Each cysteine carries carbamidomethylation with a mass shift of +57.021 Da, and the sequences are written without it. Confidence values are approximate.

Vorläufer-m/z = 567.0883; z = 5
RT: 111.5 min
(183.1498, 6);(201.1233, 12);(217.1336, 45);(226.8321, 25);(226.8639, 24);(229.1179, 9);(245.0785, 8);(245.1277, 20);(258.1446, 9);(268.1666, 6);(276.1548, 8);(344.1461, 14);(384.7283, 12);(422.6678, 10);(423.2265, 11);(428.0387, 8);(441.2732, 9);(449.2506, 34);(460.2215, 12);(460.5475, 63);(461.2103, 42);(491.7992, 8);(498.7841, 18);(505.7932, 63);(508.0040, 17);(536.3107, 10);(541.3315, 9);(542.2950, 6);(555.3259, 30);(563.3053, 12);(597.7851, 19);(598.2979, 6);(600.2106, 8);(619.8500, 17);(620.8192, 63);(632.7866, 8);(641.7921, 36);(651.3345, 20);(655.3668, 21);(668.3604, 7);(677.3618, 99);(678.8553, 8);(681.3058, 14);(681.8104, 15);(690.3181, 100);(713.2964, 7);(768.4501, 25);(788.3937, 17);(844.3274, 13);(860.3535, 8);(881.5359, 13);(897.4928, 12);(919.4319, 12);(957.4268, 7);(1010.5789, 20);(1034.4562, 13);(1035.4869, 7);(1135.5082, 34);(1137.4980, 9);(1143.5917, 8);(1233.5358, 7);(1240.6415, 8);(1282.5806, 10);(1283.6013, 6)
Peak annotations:
* 276.15 = y2+
* 423.23 = y3+
* 536.31 = y4+
* 651.33 = y5+
* 788.39 = y6+
* 919.43 = y7+
* 460.22 = y7++
* 1034.46 = y8+
* 1135.51 = y9+
* 1282.58 = y10+
* 641.79 = y10++
* 690.32 = y11++
* 460.55 = y11+++
* 268.17 = b3+
* 655.37 = b6+
* 768.45 = b7+
* 384.73 = b7++
* 881.54 = b8+
* 441.27 = b8++
* 1010.58 = b9+
* 505.79 = b9++
* 555.33 = b10++
* 619.85 = b11++
* 677.36 = b12++
* 258.14 = y2-H2O+
* 632.79 = y10-H2O++
* 681.31 = y11-H2O++
* 681.81 = y11-NH3++
* 668.36 = b12-H2O++
* 183.15 = a2+
* 201.12 = int(EV-CO)
* 217.13 = int(PF-CO)
* 229.12 = int(EV)
* 245.08 = int(ED)
* 245.13 = int(PF)
* 344.15 = int(VED)
Rank 1: IPGIHHILEVEDVPFTDMHDIFEK
Confidence: confident, 99%
Mods: none
Theoretical neutral mass: 2830.4000 Da
Explained intensity: 67%
Bonds covered: 18 of 23
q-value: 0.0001
From protein: tRNA sulfurtransferase (thiI, Q8XE74)
Protein positions: 70-93
Precursor neutral mass: 2830.405 Da
Residues whose order the peaks leave open: I1-G3, I4-H6, E23-K24

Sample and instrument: organism=Escherichia coli. Experimental condition: material: cells. The peptides result from digestion with trypsin. Tandem mass spectra were obtained by HCD.